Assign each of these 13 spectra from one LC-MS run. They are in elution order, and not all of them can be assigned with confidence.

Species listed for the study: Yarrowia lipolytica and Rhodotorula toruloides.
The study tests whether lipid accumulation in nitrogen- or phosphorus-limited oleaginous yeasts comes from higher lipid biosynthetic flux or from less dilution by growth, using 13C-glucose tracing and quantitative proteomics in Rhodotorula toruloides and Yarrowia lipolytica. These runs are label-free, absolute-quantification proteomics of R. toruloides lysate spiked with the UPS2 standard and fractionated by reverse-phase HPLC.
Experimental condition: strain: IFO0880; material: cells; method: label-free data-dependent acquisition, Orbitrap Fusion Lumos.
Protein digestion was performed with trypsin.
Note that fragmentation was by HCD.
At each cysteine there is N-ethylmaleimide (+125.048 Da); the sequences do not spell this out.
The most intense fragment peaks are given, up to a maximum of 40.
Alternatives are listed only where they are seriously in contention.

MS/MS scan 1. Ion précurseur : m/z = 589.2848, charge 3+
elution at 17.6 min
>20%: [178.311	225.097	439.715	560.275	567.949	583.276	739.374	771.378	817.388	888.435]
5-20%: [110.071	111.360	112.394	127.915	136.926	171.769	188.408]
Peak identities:
- y8, 817.388
- y9, 888.435
- y16++, 771.378
- y17+++, 560.275
- b2, 225.097
- b6, 583.276
- b9++, 439.715
- y16-CH4SO++, 739.374
- prec-CH4SO+++, 567.949
- Imm-H, 110.071
First choice: SHSSLASAHAAAM[Oxidation]APQGR
Certainty: tentative, 60%

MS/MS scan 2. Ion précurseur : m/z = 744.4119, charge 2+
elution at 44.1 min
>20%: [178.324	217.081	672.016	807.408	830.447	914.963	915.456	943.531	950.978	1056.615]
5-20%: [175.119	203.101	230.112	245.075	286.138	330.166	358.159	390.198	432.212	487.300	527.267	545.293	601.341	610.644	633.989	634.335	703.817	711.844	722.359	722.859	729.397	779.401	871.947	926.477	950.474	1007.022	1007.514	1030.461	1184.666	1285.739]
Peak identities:
- y1, 175.119
- y5, 487.300
- y6, 601.341
- y7, 729.397
- y8, 830.447
- y9, 943.531
- y10, 1056.615
- y11, 1184.666
- y12, 1285.739
- b2, 203.101
- b4, 432.212
- b5, 545.293
- b3-H2O, 286.138
- internal TQ, 230.112
First choice: TTTQLITQNGGVVR
Certainty: firm, 99%
Monoisotopic mass: 1486.8104 Da
Mass error: -0.7 ppm
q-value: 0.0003

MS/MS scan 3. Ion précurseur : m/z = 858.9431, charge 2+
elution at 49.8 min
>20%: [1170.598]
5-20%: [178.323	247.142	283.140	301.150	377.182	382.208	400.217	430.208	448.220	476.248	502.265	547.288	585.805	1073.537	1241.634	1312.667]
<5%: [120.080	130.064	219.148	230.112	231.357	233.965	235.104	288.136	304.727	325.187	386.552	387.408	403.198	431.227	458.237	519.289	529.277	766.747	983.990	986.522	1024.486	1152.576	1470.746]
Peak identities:
- y10, 986.522
- y11, 1073.537
- y12, 1170.598
- y12++, 585.805
- y13, 1241.634
- y14, 1312.667
- y16, 1470.746
- b2, 247.142
- b5, 476.248
- b6, 547.288
- y12-H2O, 1152.576
- b5-H2O, 458.237
- b6-H2O, 529.277
- a2, 219.148
- a6, 519.289
- internal SAA, 230.112
- internal SAAA, 301.150
- internal FSAA, 377.182
- Imm-F, 120.080
First choice: VFSAAAPSGAPATVEVDK
Certainty: good, 90%
Monoisotopic mass: 1715.8730 Da
Mass error: -0.8 ppm
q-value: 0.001

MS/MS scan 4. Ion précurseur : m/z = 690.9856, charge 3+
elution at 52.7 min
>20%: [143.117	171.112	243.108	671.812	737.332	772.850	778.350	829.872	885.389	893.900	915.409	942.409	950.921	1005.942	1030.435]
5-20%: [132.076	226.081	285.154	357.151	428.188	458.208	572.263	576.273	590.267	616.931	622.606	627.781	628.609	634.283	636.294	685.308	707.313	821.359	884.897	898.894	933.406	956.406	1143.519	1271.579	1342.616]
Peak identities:
- y6, 576.273
- y7, 707.313
- y8, 778.350
- y9, 915.409
- y9++, 458.208
- y10, 1030.435
- y11, 1143.519
- y11++, 572.263
- y12, 1271.579
- y12++, 636.294
- y13, 1342.616
- y13++, 671.812
- y14++, 737.332
- y15++, 772.850
- y16++, 829.872
- y17++, 893.900
- y18++, 950.921
- y18+++, 634.283
- b2, 171.112
- b3, 285.154
- y12-NH3++, 627.781
- y16-NH3++, 821.359
- y17-H2O++, 884.897
- y17-NH3++, 885.389
- y18-NH3++, 942.409
- a2, 143.117
- prec-NH3+++, 685.308
- internal NQ, 243.108
- internal NQN, 357.151
- internal NQNA, 428.188
First choice: AVNQNAMAQIDHAMSGAGER
Certainty: firm, 99%
Monoisotopic mass: 2069.9371 Da
Mass error: -1.0 ppm
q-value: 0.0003

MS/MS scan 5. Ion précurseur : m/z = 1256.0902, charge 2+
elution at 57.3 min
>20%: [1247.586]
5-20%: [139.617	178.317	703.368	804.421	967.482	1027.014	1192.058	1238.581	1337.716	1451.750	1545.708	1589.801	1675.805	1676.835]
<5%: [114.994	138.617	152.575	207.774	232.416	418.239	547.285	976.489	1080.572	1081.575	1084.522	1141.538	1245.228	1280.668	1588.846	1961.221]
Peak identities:
- y4, 418.239
- y5, 547.285
- y7, 703.368
- y8, 804.421
- y9, 967.482
- y10, 1080.572
- y12, 1280.668
- y13, 1337.716
- y14, 1451.750
- prec-NH3++, 1247.586
First choice: ETNDTQFSHNGSLLYTGVEGSVR
Certainty: good, 90%
Monoisotopic mass: 2510.1674 Da
Mass error: -0.6 ppm
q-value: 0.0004

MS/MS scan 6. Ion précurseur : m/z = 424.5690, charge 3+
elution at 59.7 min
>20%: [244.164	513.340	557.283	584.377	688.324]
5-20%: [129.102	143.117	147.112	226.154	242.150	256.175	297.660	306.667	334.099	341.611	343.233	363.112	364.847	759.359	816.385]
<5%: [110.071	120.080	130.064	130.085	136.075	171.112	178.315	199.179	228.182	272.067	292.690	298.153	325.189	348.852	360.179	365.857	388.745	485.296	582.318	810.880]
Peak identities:
- y1, 147.112
- y2, 244.164
- y3, 343.233
- y5, 513.340
- y6, 584.377
- y6++, 292.690
- b2, 256.175
- b4, 557.283
- b5, 688.324
- b6, 759.359
- b7, 816.385
- y1-H2O, 129.102
- y1-NH3, 130.085
- y2-H2O, 226.154
- b2-NH3++, 120.080
- a2, 228.182
- internal GI-CO, 143.117
- internal GI, 171.112
- internal AGI, 242.150
First choice: RVWDMAGIVPK
Certainty: firm, 99%
Monoisotopic mass: 1270.6856 Da
Mass error: -0.3 ppm
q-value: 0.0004

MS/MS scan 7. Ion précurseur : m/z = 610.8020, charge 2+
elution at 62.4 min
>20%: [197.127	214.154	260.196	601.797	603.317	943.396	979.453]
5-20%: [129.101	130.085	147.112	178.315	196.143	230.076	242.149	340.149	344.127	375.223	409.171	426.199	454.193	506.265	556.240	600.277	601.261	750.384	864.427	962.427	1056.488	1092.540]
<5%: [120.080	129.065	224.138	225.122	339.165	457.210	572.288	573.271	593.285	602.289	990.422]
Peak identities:
- y1, 147.112
- y2, 260.196
- y3, 375.223
- y4, 506.265
- y5, 603.317
- y6, 750.384
- y7, 864.427
- y8, 979.453
- y9, 1092.540
- b2, 242.149
- y1-H2O, 129.101
- y1-NH3, 130.085
- y8-NH3, 962.427
- b2-H2O, 224.138
- b2-NH3, 225.122
- b3-H2O, 339.165
- b3-NH3, 340.149
- b4-NH3, 454.193
- b5-H2O, 600.277
- b5-NH3, 601.261
- b8-H2O, 943.396
- b9-H2O, 1056.488
- a2, 214.154
- prec-H2O++, 601.797
- prec-NH3++, 602.289
- internal DN, 230.076
- internal PMD, 344.127
- internal PMDL, 457.210
- Imm-F, 120.080
First choice: QIDNFPMDLK
Certainty: firm, 99%
Monoisotopic mass: 1219.5907 Da
Mass error: -1.0 ppm
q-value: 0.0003

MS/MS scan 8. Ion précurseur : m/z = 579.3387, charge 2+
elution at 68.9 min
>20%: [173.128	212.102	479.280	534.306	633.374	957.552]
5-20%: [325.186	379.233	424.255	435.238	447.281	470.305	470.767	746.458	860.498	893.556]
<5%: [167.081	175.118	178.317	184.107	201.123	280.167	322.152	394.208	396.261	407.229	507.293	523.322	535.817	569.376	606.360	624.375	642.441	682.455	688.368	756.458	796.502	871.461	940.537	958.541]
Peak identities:
- y1, 175.118
- y2, 322.152
- y3, 435.238
- y4, 534.306
- y5, 633.374
- y6, 746.458
- y7, 860.498
- y8, 957.552
- y8++, 479.280
- y9++, 535.817
- b2, 201.123
- b6, 624.375
- y4-CH4SO, 470.305
- y5-CH4SO, 569.376
- y6-CH4SO, 682.455
- y7-CH4SO, 796.502
- y8-CH4SO, 893.556
- y8-CH4SO++, 447.281
- y8-NH3++, 470.767
- b3-H2O, 280.167
- b4-H2O, 394.208
- b5-H2O, 507.293
- b6-H2O, 606.360
- a2, 173.128
- internal PN-CO, 184.107
- internal PN, 212.102
- internal LPN, 325.186
- internal PNLV, 424.255
- internal PNLVV, 523.322
First choice: SLPNLVVLM[Oxidation]R
Certainty: firm, 99%
Monoisotopic mass: 1156.6638 Da
Mass error: -0.8 ppm
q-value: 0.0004

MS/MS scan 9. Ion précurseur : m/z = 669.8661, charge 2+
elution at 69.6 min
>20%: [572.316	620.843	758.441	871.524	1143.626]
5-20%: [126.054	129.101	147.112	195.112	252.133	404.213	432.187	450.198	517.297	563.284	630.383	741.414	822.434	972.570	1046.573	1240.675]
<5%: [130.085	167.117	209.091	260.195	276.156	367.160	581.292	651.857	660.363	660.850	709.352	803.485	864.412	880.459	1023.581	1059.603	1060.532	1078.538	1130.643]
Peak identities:
- y1, 147.112
- y2, 276.156
- y4, 404.213
- y5, 517.297
- y6, 630.383
- y7, 758.441
- y8, 871.524
- y9, 972.570
- y10, 1059.603
- y11, 1130.643
- b2, 209.091
- b4, 367.160
- b6, 581.292
- b7, 709.352
- b8, 822.434
- y1-H2O, 129.101
- y1-NH3, 130.085
- y7-NH3, 741.414
- b5-H2O, 450.198
- b6-H2O, 563.284
- a3, 252.133
First choice: [Gln->pyro-Glu]-QPASTIQILGAEK
Certainty: firm, 99%
Monoisotopic mass: 1337.7191 Da
Mass error: -1.1 ppm
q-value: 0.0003

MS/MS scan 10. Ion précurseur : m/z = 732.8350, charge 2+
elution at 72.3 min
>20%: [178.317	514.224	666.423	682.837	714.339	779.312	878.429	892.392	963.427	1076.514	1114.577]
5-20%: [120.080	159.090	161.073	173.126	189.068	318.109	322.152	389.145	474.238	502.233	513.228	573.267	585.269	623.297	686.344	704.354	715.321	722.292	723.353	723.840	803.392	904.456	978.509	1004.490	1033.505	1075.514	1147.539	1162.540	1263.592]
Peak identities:
- y5, 722.292
- y6, 779.312
- y7, 892.392
- y8, 963.427
- y9, 1076.514
- y10, 1147.539
- b2, 189.068
- b3, 318.109
- b4, 389.145
- b5, 502.233
- b6, 573.267
- b7, 686.344
- a2, 161.073
- a5, 474.238
First choice: GMEALALGCTSMR
Certainty: firm, 99%
Monoisotopic mass: 1463.6571 Da
Mass error: -1.1 ppm
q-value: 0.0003

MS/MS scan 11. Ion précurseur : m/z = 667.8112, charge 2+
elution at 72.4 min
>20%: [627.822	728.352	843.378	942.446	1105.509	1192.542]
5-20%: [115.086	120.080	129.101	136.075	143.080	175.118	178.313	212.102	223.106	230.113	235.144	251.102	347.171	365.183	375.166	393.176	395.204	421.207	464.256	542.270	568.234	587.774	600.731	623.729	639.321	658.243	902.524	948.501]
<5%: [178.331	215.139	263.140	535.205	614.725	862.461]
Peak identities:
- y1, 175.118
- y3, 395.204
- y4, 542.270
- y5, 728.352
- y6, 843.378
- y7, 942.446
- y8, 1105.509
- y9, 1192.542
- b2, 143.080
- b3, 230.113
- b4, 393.176
- y9-H2O++, 587.774
- b3-H2O, 212.102
- b4-H2O, 375.166
- a2, 115.086
- a4, 365.183
- internal SY-CO, 223.106
- internal YV-CO, 235.144
- internal SY, 251.102
- internal YV, 263.140
- internal ASYV, 421.207
- Imm-F, 120.080
- Imm-Y, 136.075
First choice: AASYVDWFGYR
Certainty: firm, 99%
Monoisotopic mass: 1333.6091 Da
Mass error: -1.0 ppm
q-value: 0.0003

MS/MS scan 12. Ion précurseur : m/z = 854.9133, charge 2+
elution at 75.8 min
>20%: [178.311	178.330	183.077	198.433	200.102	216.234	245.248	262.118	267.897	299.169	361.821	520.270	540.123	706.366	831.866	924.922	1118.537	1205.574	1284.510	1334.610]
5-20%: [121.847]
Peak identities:
- y5, 520.270
- y7, 706.366
- y10, 1118.537
- y11, 1205.574
- y12, 1334.610
- b3, 262.118
First choice: GFGLESCALSVTNTGK
Certainty: good, 90%
Monoisotopic mass: 1707.8138 Da
Mass error: -1.0 ppm
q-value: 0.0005

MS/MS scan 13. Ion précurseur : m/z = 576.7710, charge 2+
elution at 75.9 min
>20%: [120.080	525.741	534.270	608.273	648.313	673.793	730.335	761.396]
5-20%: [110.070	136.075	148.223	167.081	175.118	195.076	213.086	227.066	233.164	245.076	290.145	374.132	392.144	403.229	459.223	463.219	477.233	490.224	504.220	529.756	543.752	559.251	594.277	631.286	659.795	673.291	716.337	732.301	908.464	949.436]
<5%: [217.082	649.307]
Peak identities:
- y1, 175.118
- y2, 290.145
- y3, 403.229
- y4, 534.270
- y5, 648.313
- y6, 761.396
- y7, 908.464
- b2, 245.076
- b3, 392.144
- y5-NH3, 631.286
- b2-H2O, 227.066
- b3-H2O, 374.132
- b6-H2O, 732.301
- a2, 217.082
- Imm-F, 120.080
First choice: EDFLNMLDR
Certainty: firm, 99%
Monoisotopic mass: 1151.5281 Da
Mass error: -0.6 ppm
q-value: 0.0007